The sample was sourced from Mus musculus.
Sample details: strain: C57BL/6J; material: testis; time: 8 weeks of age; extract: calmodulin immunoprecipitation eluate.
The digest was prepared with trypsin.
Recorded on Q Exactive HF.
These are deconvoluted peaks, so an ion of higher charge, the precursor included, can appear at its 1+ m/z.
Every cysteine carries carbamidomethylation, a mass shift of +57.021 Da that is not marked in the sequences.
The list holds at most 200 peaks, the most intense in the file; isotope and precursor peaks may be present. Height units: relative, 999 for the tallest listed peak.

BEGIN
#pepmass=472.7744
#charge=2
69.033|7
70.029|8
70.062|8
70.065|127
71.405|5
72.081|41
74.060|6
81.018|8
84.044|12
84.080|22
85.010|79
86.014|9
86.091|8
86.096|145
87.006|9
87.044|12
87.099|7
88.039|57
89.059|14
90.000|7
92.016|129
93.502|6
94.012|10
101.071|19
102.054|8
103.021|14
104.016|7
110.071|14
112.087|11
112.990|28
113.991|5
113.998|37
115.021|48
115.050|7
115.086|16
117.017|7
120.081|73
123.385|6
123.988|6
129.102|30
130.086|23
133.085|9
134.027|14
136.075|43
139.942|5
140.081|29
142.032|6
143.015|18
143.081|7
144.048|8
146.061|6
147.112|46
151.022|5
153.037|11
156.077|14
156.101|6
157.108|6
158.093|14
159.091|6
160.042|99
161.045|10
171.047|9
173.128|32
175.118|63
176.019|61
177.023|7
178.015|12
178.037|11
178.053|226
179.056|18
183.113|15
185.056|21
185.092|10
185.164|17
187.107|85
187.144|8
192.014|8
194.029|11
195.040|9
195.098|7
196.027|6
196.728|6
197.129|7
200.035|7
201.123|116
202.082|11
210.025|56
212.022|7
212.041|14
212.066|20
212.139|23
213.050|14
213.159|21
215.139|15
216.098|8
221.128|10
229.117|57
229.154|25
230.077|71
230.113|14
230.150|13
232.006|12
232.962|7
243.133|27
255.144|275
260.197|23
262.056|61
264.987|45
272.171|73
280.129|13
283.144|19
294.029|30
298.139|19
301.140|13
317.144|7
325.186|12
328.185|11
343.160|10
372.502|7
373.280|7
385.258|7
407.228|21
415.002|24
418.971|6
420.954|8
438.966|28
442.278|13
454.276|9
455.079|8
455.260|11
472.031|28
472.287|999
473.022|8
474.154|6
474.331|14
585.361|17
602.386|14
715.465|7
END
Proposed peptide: DNIQTLLK
Est. probability: 0.90
Modifications: none
Chemical formula: C41H73N11O14
Monoisotopic mass: 943.5338 Da
Cleavages seen: 5 of 7
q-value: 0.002
Protein: Ankycorbin (Rai14, Q9EP71)
Protein's organism: Mus musculus
Measured neutral mass: 943.534 Da
Assigned peaks:
imm(T): 74.060
imm(Q-NH3): 84.044
imm(K-NH3): 84.080
imm(L/I): 86.096
imm(L/I) iso1: 87.099
a(1): 88.039
imm(Q): 101.071
y(1)-H2O: 129.102
y(1)-NH3: 130.086
y(1): 147.112
a(2): 202.082
b(2)-H2O: 212.066
b(2)-NH3: 213.050
y(4)-NH3(2+): 229.154
b(2): 230.077
y(2): 260.197
b(3): 343.160
y(3): 373.280
y(5)-NH3: 585.361
y(5): 602.386
y(6): 715.465